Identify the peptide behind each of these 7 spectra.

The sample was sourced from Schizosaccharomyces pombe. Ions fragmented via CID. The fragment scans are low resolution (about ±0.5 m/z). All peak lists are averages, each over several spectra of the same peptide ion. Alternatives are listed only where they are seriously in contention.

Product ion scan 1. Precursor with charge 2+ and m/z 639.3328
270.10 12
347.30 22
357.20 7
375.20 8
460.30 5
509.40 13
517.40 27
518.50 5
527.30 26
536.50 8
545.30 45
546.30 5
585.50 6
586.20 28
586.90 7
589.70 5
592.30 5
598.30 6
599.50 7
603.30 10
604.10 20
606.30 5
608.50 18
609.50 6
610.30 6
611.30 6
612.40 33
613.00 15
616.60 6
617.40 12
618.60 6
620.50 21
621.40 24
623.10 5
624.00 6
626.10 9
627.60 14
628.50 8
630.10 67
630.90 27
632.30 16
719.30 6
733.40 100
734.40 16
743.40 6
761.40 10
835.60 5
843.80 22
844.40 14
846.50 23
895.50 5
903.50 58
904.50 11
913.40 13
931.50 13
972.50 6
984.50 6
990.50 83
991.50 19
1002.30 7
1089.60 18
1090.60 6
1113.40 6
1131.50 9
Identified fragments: b3-H2O at 270.10, y3 at 347.30, b4-H2O at 357.20, b4 at 375.20, y4 at 460.30, y5 at 517.40, y5 M+1 at 518.50, b6-H2O at 527.30, b6 at 545.30, b6 M+1 at 546.30, prec-H2O++ at 630.10, y6 at 632.30, y7 at 733.40, y7 M+1 at 734.40, b8-H2O at 743.40, b8 at 761.40, y8 at 846.50, y9 at 903.50, y9 M+1 at 904.50, b10-H2O at 913.40, b10 at 931.50, y10-H2O at 972.50, b11-H2O at 984.50, y10 at 990.50, y10 M+1 at 991.50, y11 at 1089.60, y11 M+1 at 1090.60, b12 at 1131.50
Potential peptides:
1. TSVSGITDGIAEK [99%]
Molecular formula: C53H92N14O22

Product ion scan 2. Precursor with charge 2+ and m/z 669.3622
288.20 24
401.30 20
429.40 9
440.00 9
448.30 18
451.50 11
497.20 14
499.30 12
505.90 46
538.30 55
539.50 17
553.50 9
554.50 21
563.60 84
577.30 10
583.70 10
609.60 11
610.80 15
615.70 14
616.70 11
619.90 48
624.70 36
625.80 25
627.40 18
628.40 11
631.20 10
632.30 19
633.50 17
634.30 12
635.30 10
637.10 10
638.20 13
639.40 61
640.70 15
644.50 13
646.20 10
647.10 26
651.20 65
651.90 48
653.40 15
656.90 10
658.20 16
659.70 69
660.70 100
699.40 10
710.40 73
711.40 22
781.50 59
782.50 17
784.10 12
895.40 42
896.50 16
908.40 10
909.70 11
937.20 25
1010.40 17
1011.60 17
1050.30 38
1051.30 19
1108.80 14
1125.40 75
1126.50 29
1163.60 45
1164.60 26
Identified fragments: y2 at 288.20, y3 at 401.30, y8++ at 448.30, y9++ at 505.90, y4 at 538.30, y10++ at 563.60, y11++ at 619.90, y5 at 639.40, prec-H2O++ at 660.70, b7 at 699.40, y6 at 710.40, y6 M+1 at 711.40, y7 at 781.50, y7 M+1 at 782.50, y8 at 895.40, y8 M+1 at 896.50, y9 at 1010.40, y10 at 1125.40, y10 M+1 at 1126.50, b11 at 1163.60, b11 M+1 at 1164.60
Potential peptides:
1. VIDDNAATHLIR [99%]
Molecular formula: C57H96N18O19

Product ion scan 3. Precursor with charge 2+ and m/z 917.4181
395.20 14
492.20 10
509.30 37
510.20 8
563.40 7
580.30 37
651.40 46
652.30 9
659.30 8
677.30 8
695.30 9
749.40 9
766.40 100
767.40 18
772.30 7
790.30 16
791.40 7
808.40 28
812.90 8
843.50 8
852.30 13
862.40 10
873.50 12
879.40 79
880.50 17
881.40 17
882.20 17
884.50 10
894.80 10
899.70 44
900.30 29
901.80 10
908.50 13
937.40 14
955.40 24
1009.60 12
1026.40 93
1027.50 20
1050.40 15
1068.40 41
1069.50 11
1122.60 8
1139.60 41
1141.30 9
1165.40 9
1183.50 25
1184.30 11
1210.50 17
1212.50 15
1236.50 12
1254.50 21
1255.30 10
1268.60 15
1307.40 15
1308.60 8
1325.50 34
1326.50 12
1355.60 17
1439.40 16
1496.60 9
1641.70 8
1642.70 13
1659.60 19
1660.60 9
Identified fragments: y3 at 395.20, y4-NH3 at 492.20, y4 at 509.30, y4 M+1 at 510.20, y5-NH3 at 563.40, y5 at 580.30, y6 at 651.40, y6 M+1 at 652.30, b6-H2O at 677.30, b6 at 695.30, y7 at 766.40, y7 M+1 at 767.40, b7-H2O at 790.30, b7-H2O M+1 at 791.40, b7 at 808.40, y8-NH3 at 862.40, y8 at 879.40, y8 M+1 at 880.50, prec-H2O++ at 908.50, b8-H2O at 937.40, b8 at 955.40, y9 at 1026.40, y9 M+1 at 1027.50, b9-H2O at 1050.40, b9 at 1068.40, b9 M+1 at 1069.50, y10-NH3 at 1122.60, y10 at 1139.60, b10-H2O at 1165.40, b10 at 1183.50, b10 M+1 at 1184.30, b11-H2O at 1236.50, b11 at 1254.50, b11 M+1 at 1255.30, y11 at 1268.60, b12 at 1325.50, b12 M+1 at 1326.50, y12 at 1355.60, b14 at 1496.60, b15-H2O at 1641.70, b15-NH3 at 1642.70, b15 at 1659.60, b15 M+1 at 1660.60
Potential peptides:
1. YDEASELFLDAANGYR [99%]
Molecular formula: C81H116N20O29

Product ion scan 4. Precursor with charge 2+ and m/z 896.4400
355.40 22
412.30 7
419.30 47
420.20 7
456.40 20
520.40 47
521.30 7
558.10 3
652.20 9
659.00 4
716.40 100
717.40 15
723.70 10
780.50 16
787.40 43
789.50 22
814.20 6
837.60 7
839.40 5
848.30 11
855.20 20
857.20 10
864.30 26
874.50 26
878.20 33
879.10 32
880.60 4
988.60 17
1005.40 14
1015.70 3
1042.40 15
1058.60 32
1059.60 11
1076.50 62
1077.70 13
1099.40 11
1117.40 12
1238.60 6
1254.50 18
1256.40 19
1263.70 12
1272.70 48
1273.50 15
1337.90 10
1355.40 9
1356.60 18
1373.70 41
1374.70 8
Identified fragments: y3 at 419.30, y3 M+1 at 420.20, y4 at 520.40, y4 M+1 at 521.30, y6 at 716.40, y6 M+1 at 717.40, y14-H2O++ at 780.50, y7 at 787.40, y14++ at 789.50, b8-NH3 at 874.50, y9 at 988.60, b9 at 1005.40, b10-H2O at 1058.60, b10 at 1076.50, b10 M+1 at 1077.70, b12-H2O at 1254.50, y11 at 1263.70, b12 at 1272.70, b12 M+1 at 1273.50, b13-NH3 at 1356.60, b13 at 1373.70, b13 M+1 at 1374.70
Potential peptides:
1. TLLNSM[+15.9949]QSNAPVTPM[+15.9949]R [90%]
Molecular formula: C73H126N22O26S2

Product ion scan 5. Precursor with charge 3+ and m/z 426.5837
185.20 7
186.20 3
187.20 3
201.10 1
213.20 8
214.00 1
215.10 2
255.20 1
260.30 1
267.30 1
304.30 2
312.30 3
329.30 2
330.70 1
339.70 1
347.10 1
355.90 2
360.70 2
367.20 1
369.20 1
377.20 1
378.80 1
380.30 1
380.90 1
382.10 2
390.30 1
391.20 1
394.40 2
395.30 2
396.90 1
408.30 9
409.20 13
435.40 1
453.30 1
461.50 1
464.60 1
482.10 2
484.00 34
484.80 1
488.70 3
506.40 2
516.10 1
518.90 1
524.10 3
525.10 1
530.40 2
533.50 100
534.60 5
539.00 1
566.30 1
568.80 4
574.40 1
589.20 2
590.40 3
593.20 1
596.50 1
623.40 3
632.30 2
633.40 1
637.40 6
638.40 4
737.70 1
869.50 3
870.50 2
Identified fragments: a2 at 185.20, b2 at 213.20, b3 at 312.30, b4 at 409.20, y8++ at 484.00, y9++ at 533.50, y7 at 869.50, y7 M+1 at 870.50
Potential peptides:
1. VIVPPNFHQVK [99%]
Molecular formula: C61H96N16O14

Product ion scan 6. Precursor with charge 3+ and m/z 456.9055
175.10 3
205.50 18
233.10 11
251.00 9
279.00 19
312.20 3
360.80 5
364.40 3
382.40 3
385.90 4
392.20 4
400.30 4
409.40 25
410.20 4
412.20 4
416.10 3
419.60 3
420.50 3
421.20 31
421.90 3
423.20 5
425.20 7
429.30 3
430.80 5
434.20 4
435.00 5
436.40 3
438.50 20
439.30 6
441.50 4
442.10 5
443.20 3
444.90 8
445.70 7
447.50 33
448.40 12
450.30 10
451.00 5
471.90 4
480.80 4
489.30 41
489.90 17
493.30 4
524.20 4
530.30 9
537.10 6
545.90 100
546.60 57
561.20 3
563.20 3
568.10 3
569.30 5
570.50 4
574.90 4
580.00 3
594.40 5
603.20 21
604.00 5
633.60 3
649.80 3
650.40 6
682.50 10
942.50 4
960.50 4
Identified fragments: y1 at 175.10, y3++ at 205.50, a2 at 251.00, b2 at 279.00, y6++ at 360.80, y3 at 409.40, y3 M+1 at 410.20, b7++ at 423.20, y7++ at 438.50, y8++ at 489.30, b4 at 493.30, y4 at 524.20, y9++ at 545.90, y10++ at 603.20, b8 at 960.50
Potential peptides:
1. YDLTRPVDPHR [99%]
Molecular formula: C60H93N19O18

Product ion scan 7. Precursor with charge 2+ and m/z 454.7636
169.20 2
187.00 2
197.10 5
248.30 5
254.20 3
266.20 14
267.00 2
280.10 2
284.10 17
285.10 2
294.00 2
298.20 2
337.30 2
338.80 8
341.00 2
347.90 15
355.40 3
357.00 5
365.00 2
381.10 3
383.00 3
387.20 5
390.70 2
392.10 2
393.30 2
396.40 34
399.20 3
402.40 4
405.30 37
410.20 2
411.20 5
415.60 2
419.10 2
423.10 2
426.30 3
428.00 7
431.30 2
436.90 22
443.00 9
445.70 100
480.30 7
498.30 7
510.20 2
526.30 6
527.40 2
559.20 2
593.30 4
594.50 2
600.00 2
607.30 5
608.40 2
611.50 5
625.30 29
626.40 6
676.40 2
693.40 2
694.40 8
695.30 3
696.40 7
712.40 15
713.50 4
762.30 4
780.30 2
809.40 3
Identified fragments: a2 at 169.20, b2 at 197.10, y2-H2O at 266.20, y2 at 284.10, y6-H2O++ at 347.90, y7-H2O++ at 396.40, y3 at 399.20, y7++ at 405.30, b4 at 411.20, prec-H2O++ at 445.70, y4-H2O at 480.30, y4 at 498.30, y5-H2O at 593.30, b6-H2O at 607.30, b6-H2O M+1 at 608.40, b6 at 625.30, b6 M+1 at 626.40, y6-H2O at 694.40, y6 at 712.40, y6 M+1 at 713.50, b7 at 762.30, y7 at 809.40
Potential peptides:
1. VPTLVDHK [99%]
Molecular formula: C41H69N11O12